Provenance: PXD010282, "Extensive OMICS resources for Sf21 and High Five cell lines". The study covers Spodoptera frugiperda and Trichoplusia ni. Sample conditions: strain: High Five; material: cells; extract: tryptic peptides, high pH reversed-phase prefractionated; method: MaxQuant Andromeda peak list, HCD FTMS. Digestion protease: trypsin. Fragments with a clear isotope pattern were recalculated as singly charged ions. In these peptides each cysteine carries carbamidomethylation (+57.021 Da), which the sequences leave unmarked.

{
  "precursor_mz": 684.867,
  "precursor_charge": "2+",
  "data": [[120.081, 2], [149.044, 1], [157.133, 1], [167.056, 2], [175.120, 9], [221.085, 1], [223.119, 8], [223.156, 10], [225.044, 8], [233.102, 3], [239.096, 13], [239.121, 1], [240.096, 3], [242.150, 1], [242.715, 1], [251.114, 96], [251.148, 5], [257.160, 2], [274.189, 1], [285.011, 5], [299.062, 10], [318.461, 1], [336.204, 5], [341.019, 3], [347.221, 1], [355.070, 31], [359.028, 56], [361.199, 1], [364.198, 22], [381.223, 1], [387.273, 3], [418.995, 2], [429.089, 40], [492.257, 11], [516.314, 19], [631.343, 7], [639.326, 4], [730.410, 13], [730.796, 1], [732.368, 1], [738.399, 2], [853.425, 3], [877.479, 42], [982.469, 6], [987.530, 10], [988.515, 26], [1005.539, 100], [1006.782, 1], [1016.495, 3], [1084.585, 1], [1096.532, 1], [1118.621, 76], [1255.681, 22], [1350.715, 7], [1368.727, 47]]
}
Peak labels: 175.120 is y1, 274.189 is y2, 387.273 is y3, 516.314 is y4, 631.343 is y5, 730.410 is y6, 877.479 is y7, 1005.539 is y8, 1118.621 is y9, 1255.681 is y10, 251.114 is b2, 364.198 is b3, 492.257 is b4, 639.326 is b5, 738.399 is b6, 853.425 is b7, 982.469 is b8, 257.160 is y2-NH3, 987.530 is y8-H2O, 988.515 is y8-NH3, 233.102 is b2-H2O, 223.119 is a2, 336.204 is a3, 1368.727 is precursor, 242.150 is int IQ, 120.081 is imm(F)
Candidate sequences:
* [+42.0106]-AHIQFVDELVR [0.99]
Formula: C62H97N17O18; Monoisotopic mass: 1367.7197 Da; Cleavages seen: 10 of 10